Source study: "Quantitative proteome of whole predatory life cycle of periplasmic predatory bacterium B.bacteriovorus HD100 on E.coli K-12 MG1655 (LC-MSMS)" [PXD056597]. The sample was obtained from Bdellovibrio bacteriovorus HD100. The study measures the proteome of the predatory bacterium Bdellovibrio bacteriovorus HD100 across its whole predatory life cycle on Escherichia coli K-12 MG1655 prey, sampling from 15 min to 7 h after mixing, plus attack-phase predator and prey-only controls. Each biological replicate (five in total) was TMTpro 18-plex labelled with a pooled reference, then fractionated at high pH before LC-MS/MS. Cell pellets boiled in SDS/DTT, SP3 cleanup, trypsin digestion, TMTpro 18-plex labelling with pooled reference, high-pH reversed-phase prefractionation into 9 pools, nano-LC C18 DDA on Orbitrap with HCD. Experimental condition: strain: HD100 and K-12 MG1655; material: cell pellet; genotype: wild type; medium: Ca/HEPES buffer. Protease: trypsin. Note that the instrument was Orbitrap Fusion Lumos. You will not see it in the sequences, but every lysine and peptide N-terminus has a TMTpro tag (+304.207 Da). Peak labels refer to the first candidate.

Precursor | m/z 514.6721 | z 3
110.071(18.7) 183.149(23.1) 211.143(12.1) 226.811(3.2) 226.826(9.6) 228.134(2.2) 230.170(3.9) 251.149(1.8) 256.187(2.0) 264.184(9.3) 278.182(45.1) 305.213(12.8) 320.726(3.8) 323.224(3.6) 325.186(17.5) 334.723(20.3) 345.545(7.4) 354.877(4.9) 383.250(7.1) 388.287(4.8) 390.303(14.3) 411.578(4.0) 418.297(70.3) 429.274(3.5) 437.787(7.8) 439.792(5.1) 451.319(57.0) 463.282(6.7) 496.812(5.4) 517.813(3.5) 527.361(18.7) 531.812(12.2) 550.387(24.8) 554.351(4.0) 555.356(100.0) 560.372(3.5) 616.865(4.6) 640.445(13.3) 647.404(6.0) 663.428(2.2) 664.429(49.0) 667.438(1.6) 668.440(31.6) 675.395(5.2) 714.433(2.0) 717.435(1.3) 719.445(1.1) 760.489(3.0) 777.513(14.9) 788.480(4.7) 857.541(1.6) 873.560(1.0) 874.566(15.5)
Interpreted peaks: imm H = 110.07; internal LP-CO = 183.15; internal LP = 211.14; internal LN = 228.13; internal HL = 251.15; b2^2+ = 278.18; cleaved tag = 305.21; internal PLN = 325.19; b3^2+ = 334.72; b4^2+ = 383.25; a1 = 390.30; b1 = 418.30; y5-NH3^2+ = 429.27; y5^2+ = 437.79; b5^2+ = 439.79; y1 = 451.32; b6^2+ = 496.81; a2 = 527.36; y2 = 550.39; b2 = 555.36; a3 = 640.45; y3-NH3 = 647.40; y3 = 664.43; b3 = 668.44; y4-NH3 = 760.49; y4 = 777.51; y5-NH3 = 857.54; y5 = 874.57
Best candidate: IHLPLNVK [99%]
Mods: only the fixed ones; Theoretical neutral mass: 1540.9950 Da; Error: -0.4 ppm; Bond coverage: 7 of 7; From protein: Fumarylacetoacetate hydrolase family protein (Bd0294, Q6MR07); Location: 217-224; Protein's organism: Bdellovibrio bacteriovorus; Order taken from the database: none